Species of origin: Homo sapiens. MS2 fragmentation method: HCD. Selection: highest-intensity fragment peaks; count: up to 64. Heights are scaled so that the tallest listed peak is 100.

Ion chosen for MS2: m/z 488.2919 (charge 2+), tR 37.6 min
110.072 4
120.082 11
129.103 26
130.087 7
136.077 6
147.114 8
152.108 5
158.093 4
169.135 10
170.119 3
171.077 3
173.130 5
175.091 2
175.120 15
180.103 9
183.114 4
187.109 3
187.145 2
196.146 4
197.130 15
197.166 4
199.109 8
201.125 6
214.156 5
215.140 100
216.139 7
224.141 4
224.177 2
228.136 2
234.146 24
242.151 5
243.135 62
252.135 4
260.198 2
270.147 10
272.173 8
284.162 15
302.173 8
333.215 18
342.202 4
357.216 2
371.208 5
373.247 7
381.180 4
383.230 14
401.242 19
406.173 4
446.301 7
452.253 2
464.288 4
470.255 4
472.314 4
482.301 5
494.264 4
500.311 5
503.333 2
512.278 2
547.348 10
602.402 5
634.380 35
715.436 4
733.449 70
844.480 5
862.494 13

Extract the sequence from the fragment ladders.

The neutral mass calculated from the precursor m/z 488.2919 and charge 2+ is 974.569 Da.

The y-ion series, read from the C-terminus, with a start of 19.018 (water plus a proton):
y1 147.114: +128.096 = K
y2 234.146: +87.032 = S
y3 333.215: +99.069 = V
y4 446.301: +113.086 = L/I
y5 547.348: +101.047 = T
y6 634.380: +87.032 = S
y7 733.449: +99.069 = V
y8 862.494: +129.045 = E
Difference between MH+ and the last y ion: 113.08 = L/I

We read the b series from the N-terminus, starting from a proton (1.007):
b2 243.135: +242.128 = perhaps E + L/I, or K + N (order unknown)
b3 342.202: +99.067 = V

Calculated mass 974.565 Da; matched peptide LEVSTLVSK. The mass differences alone cannot distinguish L from I.

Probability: 99%
Fragment matches: a2+ (215.140), y7+ (733.449), b2+ (243.135), y6+ (634.380), y1-H2O+ (129.103), y2+ (234.146), internal VSTL (401.242), y3+ (333.215), internal STL-H2O (284.162), y8+ (862.494), y5+ (547.348), y1+ (147.114), internal STL (302.173), y4+ (446.301), y1-NH3+ (130.087), y8-H2O+ (844.480), y7-H2O+ (715.436), b3+ (342.202), internal VS (187.109), b5-H2O+ (512.278)